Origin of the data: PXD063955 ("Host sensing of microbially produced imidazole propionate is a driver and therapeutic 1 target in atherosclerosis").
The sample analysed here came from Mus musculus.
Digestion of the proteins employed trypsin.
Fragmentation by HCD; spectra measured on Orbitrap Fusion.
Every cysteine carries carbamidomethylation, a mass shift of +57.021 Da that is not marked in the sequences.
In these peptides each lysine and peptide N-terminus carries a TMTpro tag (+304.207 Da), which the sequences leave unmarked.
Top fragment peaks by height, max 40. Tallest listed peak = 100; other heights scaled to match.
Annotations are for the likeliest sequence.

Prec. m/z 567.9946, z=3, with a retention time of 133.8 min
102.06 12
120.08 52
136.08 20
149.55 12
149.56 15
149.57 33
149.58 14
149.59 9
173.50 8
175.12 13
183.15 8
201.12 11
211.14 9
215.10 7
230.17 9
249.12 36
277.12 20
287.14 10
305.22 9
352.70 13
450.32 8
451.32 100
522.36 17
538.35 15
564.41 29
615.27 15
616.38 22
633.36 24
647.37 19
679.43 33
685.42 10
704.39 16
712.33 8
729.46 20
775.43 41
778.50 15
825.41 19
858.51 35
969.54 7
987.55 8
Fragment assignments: y1 (451.32); b6 (775.43); b4 (633.36); imm. Y (136.08); y2 (522.36); b5 (704.39); imm. E (102.06); y3 (685.42); tag ion (305.22)
Best hit: GGVDAALEYAK, confident
Mods: only the fixed ones | Theoretical neutral mass: 1700.9594 Da | Precursor mass error: +1.5 ppm | Intensity explained: 32% | Backbone bonds with an ion: 6 of 10 | Source protein: GEM-interacting protein (Gmip, Q6PGG2) | Species: Mus musculus | Stretches of unproven order: G1-D4, L7-E8